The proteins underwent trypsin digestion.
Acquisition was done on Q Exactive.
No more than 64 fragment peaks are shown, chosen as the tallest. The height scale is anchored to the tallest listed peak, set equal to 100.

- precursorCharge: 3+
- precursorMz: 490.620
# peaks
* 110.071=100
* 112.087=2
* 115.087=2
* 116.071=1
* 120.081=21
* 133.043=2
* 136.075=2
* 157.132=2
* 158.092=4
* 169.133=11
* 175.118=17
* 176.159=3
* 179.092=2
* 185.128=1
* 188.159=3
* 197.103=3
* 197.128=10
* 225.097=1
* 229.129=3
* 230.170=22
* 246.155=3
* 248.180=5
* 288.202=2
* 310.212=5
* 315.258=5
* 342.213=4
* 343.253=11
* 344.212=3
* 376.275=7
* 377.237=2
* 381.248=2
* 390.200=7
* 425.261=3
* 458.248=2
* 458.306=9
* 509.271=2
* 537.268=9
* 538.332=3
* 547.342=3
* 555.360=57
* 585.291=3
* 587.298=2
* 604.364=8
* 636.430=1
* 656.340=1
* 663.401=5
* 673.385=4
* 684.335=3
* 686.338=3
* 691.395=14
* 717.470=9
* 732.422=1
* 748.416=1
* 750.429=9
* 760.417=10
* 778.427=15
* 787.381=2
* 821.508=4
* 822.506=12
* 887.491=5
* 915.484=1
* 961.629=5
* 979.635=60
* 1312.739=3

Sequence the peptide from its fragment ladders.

Precursor m/z 490.620 at 3+ works out to 1468.838 Da neutral mass.

y ladder, starting at 19.018 for water plus a proton, read from the C-terminus:
y1 175.118: +156.100 = R
y2 246.155: +71.037 = A
y4 458.306: +212.151 = maybe L/I + V; order not shown
y5 555.360: +97.054 = P
Gap between the last y ion and the whole peptide (MH+): 914.49 = unidentified residues

From the N-terminus, the b series, with one proton (1.007) as its origin:
b1 343.253: +342.246 = L/I with the terminal +229.16
b3 547.342: +204.089 = maybe F + G; order not shown
b4 604.364: +57.022 = G
b5 691.395: +87.031 = S
b6 778.427: +87.032 = S
b7 915.484: +137.057 = H

Partial sequence: (+229.16)-L<204.089>GSSHP<212.151>AR. Mass does not tell L from I, so L stands for either.

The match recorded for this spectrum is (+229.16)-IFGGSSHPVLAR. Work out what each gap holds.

FG weighs 204.090, for the gap of 204.089.
VL weighs 212.152, for the gap of 212.151.
Whole peptide: calculated 1468.835 Da, measured 1468.838.

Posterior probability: 0.99
Marked peaks: {"Imm-H": 110.071, "y5": 555.360, "tag ion": 230.170, "Imm-F": 120.081, "y1": 175.118, "b6": 778.427, "b5": 691.395, "b1": 343.253, "internal PV-CO": 169.133, "internal PV": 197.128, "b6-H2O": 760.417, "y4": 458.306, "a6": 750.429, "b4": 604.364, "internal PVL": 310.212, "a5": 663.401, "a1": 315.258, "a7": 887.491, "b5-H2O": 673.385, "y3-NH3": 342.213, "y1-NH3": 158.092, "b3": 547.342, "internal SH-CO": 197.103, "y5-NH3": 538.332, "y2-NH3": 229.129, "y2": 246.155, "b7^2": 458.248, "Imm-R-NH3": 112.087, "internal PVLA": 381.248, "internal LA-CO": 157.132, "b7": 915.484, "internal SH": 225.097, "internal LA": 185.128}